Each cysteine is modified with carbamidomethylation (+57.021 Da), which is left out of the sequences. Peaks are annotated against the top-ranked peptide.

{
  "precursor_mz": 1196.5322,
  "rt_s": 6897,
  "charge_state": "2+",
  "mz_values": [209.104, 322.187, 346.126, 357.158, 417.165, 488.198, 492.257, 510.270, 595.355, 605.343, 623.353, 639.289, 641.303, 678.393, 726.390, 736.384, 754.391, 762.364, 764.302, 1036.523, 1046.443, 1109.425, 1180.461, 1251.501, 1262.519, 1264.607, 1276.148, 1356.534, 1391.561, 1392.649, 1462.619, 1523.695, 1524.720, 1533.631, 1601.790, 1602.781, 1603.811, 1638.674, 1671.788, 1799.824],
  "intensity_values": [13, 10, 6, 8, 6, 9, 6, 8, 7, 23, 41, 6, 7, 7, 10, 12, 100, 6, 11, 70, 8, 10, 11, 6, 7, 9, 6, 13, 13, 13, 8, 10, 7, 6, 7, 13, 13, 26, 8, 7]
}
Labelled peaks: 1356.534 y12, 1638.674 y15 +PGQ, 209.104 b2 +HA, 322.187 b3 +I, 510.270 b5 +ST, 623.353 b6 +I, 754.391 b7 +M, 1036.523 b10 +PGQ, 1264.607 b12 +PM, 1392.649 b13 +Q, 1523.695 b14 +M, 762.364 b14++, 1799.824 b16 +FE, 488.198 y5-H2O, 492.257 b5-H2O, 605.343 b6-H2O, 736.384 b7-H2O, 595.355 a6, 346.126 int. ESE, 357.158 int. QPM, 639.289 int. PGQPMQ
Peptide: HAISTIMPGQPMQMFESEEAAS (90%)
Modified residues: none
Elemental formula: C101H158N26O35S3
Calculated mass: 2391.0545 Da
Matched intensity: 71%
Bonds covered: 10 of 21
Precursor neutral mass: 2391.050 Da
Stretches of unproven order: H1-A2, S4-T5, P8-Q10, P11-M12, F15-E16, S17-S22

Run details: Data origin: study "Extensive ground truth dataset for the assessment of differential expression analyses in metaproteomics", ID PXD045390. Cleaved with trypsin. How were the spectra acquired? On Orbitrap Exploris 480, using HCD.